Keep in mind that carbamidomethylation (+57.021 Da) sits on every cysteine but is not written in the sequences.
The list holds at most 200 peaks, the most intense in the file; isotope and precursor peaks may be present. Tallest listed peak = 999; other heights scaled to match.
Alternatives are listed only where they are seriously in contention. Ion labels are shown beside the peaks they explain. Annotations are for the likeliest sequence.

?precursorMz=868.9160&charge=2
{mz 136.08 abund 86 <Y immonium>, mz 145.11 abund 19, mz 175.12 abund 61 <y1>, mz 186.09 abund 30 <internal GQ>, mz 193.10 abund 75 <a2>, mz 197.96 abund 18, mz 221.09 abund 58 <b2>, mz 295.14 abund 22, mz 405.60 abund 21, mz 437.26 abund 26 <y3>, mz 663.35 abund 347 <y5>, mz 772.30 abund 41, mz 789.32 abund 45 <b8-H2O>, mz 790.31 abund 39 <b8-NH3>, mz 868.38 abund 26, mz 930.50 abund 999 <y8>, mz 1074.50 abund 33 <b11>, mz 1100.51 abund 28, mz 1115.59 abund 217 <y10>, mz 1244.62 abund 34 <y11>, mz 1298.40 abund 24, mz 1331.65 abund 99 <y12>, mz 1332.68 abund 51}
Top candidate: GYGQSEGQPGLPEVYR
Certainty: 99%
Elemental formula: C76H113N21O26
Monoisotopic mass: 1735.8166 Da
Bonds covered: 8 of 15
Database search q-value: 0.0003
Stretches of unproven order: G1-Y2, G3-Q4, G7-Q8, P9-L11, P12-E13, V14-Y15

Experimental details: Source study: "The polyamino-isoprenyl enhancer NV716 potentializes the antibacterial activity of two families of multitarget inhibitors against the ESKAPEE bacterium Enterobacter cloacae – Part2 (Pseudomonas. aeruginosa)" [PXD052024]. Sample source (organism): Pseudomonas aeruginosa BWHPSA046. Sample details: strain: PAO1; material: total cell lysate; extract: streptavidin enrichment of desthiobiotin-clicked proteins. Proteins were cut into peptides with trypsin. What were the spectra measured on? Q Exactive Plus. Fragment m/z values are singly charged equivalents where a charge could be assigned, and as recorded otherwise.